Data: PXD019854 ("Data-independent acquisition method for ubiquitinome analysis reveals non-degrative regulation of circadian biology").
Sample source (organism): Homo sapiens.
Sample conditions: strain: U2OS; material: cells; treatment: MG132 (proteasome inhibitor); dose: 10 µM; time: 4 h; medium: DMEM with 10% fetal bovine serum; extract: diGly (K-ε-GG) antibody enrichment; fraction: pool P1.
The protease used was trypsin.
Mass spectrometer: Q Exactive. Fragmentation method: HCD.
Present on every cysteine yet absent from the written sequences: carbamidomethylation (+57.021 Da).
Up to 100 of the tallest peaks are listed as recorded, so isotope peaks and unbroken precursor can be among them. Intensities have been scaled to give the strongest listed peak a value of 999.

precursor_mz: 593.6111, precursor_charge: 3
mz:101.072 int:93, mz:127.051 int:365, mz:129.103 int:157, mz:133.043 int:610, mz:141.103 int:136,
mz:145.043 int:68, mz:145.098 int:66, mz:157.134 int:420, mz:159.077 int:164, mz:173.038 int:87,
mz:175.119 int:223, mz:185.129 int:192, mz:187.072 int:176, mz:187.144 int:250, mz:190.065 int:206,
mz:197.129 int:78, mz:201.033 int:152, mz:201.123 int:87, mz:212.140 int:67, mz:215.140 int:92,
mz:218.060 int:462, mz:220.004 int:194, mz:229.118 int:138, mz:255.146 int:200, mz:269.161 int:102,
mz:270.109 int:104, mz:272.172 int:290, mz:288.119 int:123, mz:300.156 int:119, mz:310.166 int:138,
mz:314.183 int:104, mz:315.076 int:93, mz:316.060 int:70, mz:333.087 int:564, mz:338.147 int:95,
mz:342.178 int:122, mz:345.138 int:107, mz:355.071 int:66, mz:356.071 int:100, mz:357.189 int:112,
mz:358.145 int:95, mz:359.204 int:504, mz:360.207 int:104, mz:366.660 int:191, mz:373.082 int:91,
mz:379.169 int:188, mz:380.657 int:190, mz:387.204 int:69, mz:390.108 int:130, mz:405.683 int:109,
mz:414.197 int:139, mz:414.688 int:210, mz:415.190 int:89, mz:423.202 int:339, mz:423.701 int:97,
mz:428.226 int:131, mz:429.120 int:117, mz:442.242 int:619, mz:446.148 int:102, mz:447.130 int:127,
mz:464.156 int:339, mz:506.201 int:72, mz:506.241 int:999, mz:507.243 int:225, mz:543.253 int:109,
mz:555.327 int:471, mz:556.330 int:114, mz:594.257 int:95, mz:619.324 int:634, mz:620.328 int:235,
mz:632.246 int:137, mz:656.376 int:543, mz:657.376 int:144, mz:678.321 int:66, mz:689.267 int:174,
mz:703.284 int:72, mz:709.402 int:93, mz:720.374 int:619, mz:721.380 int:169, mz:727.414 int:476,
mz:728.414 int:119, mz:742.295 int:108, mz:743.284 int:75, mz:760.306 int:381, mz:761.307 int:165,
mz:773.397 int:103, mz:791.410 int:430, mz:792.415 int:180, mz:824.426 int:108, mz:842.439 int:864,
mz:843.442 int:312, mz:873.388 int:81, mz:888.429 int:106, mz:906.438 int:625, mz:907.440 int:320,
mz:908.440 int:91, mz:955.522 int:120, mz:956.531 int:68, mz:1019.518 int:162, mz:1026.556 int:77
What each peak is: 175.119 (y1 +R), 272.172 (y2 +P), 359.204 (y3 +S), 506.241 (y4 +M(+15.99)), 619.324 (y5 +L), 310.166 (y5 2+), 720.374 (y6 +T), 791.410 (y7 +A), 906.438 (y8 +D), 1019.518 (y9 +I), 218.060 (b2 +CG), 333.087 (b3 +D), 390.108 (b4 +G), 447.130 (b5 +G), 689.267 (b6 +K(+114.04)), 345.138 (b6 2+), 760.306 (b7 +A), 380.657 (b7 2+), 873.388 (b8 +I), 255.146 (y2-NH3), 342.178 (y3-NH3), 442.242 (y4-CH4SO), 555.327 (y5-CH4SO), 656.376 (y6-CH4SO), 727.414 (y7-CH4SO), 773.397 (y7-H2O), 387.204 (y7-H2O 2+), 842.439 (y8-CH4SO), 888.429 (y8-H2O), 955.522 (y9-CH4SO), 1026.556 (y10-CH4SO), 315.076 (b3-H2O), 429.120 (b5-H2O), 742.295 (b7-H2O), 743.284 (b7-NH3), 133.043 (a1), 190.065 (a2), 157.134 (internal AI-CO), 159.077 (internal DA-CO), 185.129 (internal AI), 187.072 (internal DA), 187.144 (internal TL-CO), 197.129 (internal TL-H2O), 201.123 (internal ID-CO), 215.140 (internal TL), 229.118 (internal ID), 270.109 (internal DAT-H2O), 288.119 (internal DAT), 300.156 (internal AID), 314.183 (internal K(+114.04)A), 357.189 (internal GGK(+114.04)), 428.226 (internal GGK(+114.04)A), 360.207 (y3 isotope), 507.243 (y4 isotope), 556.330 (y5-CH4SO isotope), 620.328 (y5 isotope), 657.376 (y6-CH4SO isotope), 721.380 (y6 isotope), 728.414 (y7-CH4SO isotope), 761.307 (b7 isotope), 792.415 (y7 isotope), 843.442 (y8-CH4SO isotope), 907.440 (y8 isotope), 908.440 (y8 2nd isotope), 956.531 (y9-CH4SO isotope)
Call: CGDGGK(+114.04)AIDATLM(+15.99)SPR
Assignment confidence: secure
Close rivals: none
Modified residues: a diglycine remnant of ubiquitin on K6 and oxidation on M13
Chemical formula: C70H119N23O27S2
Monoisotopic mass: 1777.8087 Da
Mass error: +1.5 ppm
Bond coverage: 14 of 15
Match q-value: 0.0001
Protein match: Teneurin-2 (TENM2, Q9NT68)
Position in protein: 1344-1359
Neutral mass: 1777.811 Da